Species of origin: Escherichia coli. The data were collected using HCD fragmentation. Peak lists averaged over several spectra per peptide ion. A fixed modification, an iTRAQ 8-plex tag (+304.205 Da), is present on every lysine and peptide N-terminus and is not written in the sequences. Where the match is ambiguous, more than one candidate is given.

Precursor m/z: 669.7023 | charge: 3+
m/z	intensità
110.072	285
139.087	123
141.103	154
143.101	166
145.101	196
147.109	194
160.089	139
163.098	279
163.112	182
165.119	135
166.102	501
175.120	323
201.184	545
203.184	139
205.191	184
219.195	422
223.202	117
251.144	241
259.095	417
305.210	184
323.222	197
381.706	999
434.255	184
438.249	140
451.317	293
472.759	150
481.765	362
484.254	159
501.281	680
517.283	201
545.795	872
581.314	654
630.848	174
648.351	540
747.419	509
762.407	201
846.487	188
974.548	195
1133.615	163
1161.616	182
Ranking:
#1 RGEDISAGAVVFPAGTR (0.99)
Monoisotopic mass: 2006.0852 Da; Bonds covered: 10 of 16; Protein: Molybdopterin molybdenumtransferase (moeA, P12281); Residues: 139-155; Species: Escherichia coli
Fragment matches:
| m/z | ion |
|---|---|
| 175.120 | y1+ +R |
| 501.281 | y5+ |
| 251.144 | y5++ |
| 648.351 | y6+ +F |
| 747.419 | y7+ +V |
| 846.487 | y8+ +V |
| 974.548 | y10+ +GA |
| 762.407 | b4+ |
| 381.706 | b4++ |
| 438.249 | b5++ +I |
| 481.765 | b6++ +S |
| 517.283 | b7++ +A |
| 545.795 | b8++ +G |
| 1161.616 | b9+ +A |
| 581.314 | b9++ |
| 630.848 | b10++ +V |
| 484.254 | y5-NH3+ |
| 472.759 | b6-H2O++ |
| 1133.615 | a9+ |
| 305.210 | cleaved tag |